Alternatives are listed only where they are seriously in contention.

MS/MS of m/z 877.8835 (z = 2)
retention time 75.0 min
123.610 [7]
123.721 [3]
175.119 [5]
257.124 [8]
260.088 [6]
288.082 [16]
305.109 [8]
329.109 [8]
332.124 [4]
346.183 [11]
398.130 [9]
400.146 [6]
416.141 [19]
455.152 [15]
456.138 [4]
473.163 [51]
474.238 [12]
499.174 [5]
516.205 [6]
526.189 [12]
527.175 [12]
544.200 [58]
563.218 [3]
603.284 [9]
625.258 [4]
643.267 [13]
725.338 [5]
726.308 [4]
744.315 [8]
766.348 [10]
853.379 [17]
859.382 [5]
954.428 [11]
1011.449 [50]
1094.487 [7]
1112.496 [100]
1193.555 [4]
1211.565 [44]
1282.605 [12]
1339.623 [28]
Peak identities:
ion	m/z
y10+	1112.496
b5+	544.200
b4+	473.163
y9+	1011.449
y11+	1211.565
y13+	1339.623
b3+	416.141
y7+	853.379
b2+	288.082
b4-H2O+	455.152
b6+	643.267
y4+	474.238
b5-H2O+	526.189
b5-NH3+	527.175
y12+	1282.605
y8+	954.428
y3+	346.183
y6+	766.348
b3-H2O+	398.130
y5+	603.284
b7+	744.315
QGA internal	257.124
y10-H2O+	1094.487
a5+	516.205
a2+	260.088
y14-H2O++	725.338
y1+	175.119
y11-H2O+	1193.555
b4-NH3+	456.138
b7-H2O+	726.308
b6-H2O+	625.258
Top candidate: (cam)-DDQGAVTGTSYEQGNR
ID confidence: 0.45
Also possible: DD(cam)QGAVTGTSYEQGNR - 0.15; D(cam)DQGAVTGTSYEQGNR - 0.15
Measured neutral mass: 1753.752 Da

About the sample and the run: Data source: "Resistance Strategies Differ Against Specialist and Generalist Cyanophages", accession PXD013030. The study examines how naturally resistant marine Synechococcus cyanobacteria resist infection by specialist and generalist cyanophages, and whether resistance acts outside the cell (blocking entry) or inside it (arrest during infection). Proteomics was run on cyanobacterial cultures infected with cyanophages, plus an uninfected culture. Sample conditions: organism: Synechococcus; treatment: cyanophage infection. The sample was digested using trypsin. The instrument in this experiment was Q Exactive; ions were fragmented by HCD.